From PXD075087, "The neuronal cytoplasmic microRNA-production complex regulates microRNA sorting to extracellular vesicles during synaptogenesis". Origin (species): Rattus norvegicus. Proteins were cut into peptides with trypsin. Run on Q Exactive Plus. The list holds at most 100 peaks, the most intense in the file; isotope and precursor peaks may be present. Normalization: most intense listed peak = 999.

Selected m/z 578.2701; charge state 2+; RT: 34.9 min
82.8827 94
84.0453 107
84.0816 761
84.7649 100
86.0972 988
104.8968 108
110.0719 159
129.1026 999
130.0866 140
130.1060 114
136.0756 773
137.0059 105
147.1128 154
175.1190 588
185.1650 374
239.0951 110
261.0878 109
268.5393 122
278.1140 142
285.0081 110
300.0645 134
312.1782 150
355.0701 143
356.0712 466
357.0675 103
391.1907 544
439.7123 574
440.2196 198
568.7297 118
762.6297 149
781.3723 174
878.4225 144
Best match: YNPPGWEHR (confidence 95%)
Chemical formula: C53H70N16O14 | Bond coverage: 4 of 8 | Order not shown by the fragments: Y1-N2, P4-E7
Assignments: 175.12 is y1 | 312.18 is y2 | 781.37 is y6 | 391.19 is y6++ | 878.42 is y7 | 439.71 is y7++ | 278.11 is b2 | 261.09 is b2-NH3 | 84.05 is Imm-E-H2O | 110.07 is Imm-H | 136.08 is Imm-Y